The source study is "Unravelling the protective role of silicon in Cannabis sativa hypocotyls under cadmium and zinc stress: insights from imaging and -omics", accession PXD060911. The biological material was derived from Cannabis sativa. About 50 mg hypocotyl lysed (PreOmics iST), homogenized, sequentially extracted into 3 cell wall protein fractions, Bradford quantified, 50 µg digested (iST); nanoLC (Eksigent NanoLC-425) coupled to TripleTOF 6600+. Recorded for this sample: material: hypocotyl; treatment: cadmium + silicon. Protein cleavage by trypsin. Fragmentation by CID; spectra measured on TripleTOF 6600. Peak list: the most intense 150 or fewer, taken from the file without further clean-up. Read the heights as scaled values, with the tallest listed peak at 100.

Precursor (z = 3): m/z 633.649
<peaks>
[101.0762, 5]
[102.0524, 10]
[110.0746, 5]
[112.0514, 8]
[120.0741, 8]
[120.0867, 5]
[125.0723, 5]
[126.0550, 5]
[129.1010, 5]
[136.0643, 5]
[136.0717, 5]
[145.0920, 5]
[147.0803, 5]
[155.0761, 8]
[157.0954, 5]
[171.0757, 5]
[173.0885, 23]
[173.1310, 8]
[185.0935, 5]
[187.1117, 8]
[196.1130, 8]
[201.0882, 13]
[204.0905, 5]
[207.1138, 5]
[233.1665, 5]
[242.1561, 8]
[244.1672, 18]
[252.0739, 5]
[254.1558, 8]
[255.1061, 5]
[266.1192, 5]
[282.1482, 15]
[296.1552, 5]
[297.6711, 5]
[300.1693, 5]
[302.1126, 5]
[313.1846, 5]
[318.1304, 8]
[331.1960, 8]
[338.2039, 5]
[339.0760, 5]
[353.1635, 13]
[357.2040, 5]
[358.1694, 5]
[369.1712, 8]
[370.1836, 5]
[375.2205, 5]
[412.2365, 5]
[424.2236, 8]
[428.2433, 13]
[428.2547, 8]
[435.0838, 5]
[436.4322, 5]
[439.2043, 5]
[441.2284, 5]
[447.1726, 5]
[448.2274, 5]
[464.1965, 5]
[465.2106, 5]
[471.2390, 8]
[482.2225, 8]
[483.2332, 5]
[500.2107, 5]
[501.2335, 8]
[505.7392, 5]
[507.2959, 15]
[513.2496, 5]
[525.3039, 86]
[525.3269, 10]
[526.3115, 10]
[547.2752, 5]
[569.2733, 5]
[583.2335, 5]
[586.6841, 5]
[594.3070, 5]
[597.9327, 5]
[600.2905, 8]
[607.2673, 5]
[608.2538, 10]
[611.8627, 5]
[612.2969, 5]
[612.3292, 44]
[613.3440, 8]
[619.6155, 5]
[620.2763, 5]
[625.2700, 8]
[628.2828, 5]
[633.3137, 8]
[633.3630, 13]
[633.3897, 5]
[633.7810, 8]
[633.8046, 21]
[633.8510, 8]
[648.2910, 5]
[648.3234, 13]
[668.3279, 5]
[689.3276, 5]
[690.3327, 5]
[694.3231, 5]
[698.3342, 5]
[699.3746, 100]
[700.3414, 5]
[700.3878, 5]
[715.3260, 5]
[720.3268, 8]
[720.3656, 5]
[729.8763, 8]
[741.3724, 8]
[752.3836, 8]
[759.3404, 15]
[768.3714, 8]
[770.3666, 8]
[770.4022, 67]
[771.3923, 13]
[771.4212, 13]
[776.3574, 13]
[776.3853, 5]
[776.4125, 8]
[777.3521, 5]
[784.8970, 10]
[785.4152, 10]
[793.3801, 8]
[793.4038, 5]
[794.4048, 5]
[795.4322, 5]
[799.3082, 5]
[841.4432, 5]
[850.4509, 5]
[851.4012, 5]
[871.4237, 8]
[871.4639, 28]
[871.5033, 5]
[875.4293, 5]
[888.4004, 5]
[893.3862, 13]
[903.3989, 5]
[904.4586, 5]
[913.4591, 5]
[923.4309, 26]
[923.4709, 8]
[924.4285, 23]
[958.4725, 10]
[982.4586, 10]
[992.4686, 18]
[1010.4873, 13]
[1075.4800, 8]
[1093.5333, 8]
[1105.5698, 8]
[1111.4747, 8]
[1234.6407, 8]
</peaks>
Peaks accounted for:
y2 +PK: 244.1672
y3 +S: 331.1960
y4 +P: 428.2547
y5 +P: 525.3039
y6 +S: 612.3292
y7 +S: 699.3746
y8 +A: 770.4022
y9 +T: 871.4639
y10 +S: 958.4725
y11 +F: 1105.5698
y15 2+: 793.3801
b2 +EA: 201.0882
y1-H2O: 129.1010
y3-H2O: 313.1846
y3-H2O 2+: 157.0954
y5-H2O: 507.2959
y5-H2O 2+: 254.1558
y6-H2O 2+: 297.6711
y8-H2O: 752.3836
y10-NH3 2+: 471.2390
y14-H2O 2+: 720.3656
b3-H2O: 296.1552
b4-H2O: 424.2236
b6-H2O: 648.3234
b7-H2O: 776.3574
b8-H2O: 923.4309
b9-H2O: 1010.4873
b9-H2O 2+: 505.7392
int SP: 185.0935
int SPP: 282.1482
imm H: 110.0746
y5 isotope: 526.3115
b8-H2O isotope: 924.4285
Sequences that fit:
- EALQSHQFSTASSPPSPK [99%]
Explained intensity: 43%
Bonds covered: 12 of 17
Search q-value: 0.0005
Observed mass: 1897.925 Da
Order not shown by the fragments: E1-A2, Q4-Q7, P17-K18